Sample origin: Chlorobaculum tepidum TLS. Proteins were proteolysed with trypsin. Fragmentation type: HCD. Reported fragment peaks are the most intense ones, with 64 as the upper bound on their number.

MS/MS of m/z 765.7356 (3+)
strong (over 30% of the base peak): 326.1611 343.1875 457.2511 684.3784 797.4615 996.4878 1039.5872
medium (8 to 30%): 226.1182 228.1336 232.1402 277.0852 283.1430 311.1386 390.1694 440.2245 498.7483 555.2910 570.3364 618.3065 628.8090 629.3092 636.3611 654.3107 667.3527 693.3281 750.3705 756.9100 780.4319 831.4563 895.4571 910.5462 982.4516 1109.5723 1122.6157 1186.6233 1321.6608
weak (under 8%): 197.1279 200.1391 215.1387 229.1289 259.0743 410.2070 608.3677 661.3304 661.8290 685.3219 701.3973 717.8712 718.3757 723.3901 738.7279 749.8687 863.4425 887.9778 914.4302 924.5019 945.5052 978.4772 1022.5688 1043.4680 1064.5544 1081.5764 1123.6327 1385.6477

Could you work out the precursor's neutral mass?
2294.185 Da. Working: subtract the proton mass 1.00728 from the m/z, then multiply by 3.

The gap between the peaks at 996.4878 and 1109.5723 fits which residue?
The peaks are 113.0845 apart, matching leucine or isoleucine (L/I) with residue mass 113.0841.

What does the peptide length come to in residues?
Residue count: 20.

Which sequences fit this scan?
WRPPVSGTDIM(ox)ELLNLPQGR (prob. 0.99)

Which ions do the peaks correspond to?
197.13 int PV; 200.14 int LN-CO; 226.12 int PQ; 228.13 int LN; 229.13 y4++; 232.14 y2; 259.07 int M(ox)E-H2O; 277.09 int M(ox)E; 326.16 b2-NH3; 343.19 b2; 390.17 int IM(ox)E; 440.22 y4-NH3; 457.25 y4; 498.75 b9++; 555.29 b10++; 570.34 y5; 608.37 a5; 628.81 b11++; 629.31 b11++ iso1; 636.36 b5; 667.35 y6-NH3; 684.38 y6; 693.33 b12++; 723.39 b6; 749.87 b13++; 750.37 b13++ iso1; 780.43 y7-NH3; 797.46 y7; 910.55 y8; 978.48 b9-H2O; 996.49 b9; 1022.57 y9-NH3; 1039.59 y9; 1081.58 a10; 1109.57 b10; 1186.62 y10; 1385.65 b12

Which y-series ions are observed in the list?
y2, y4, y5, y6, y7, y8, y9 and y10.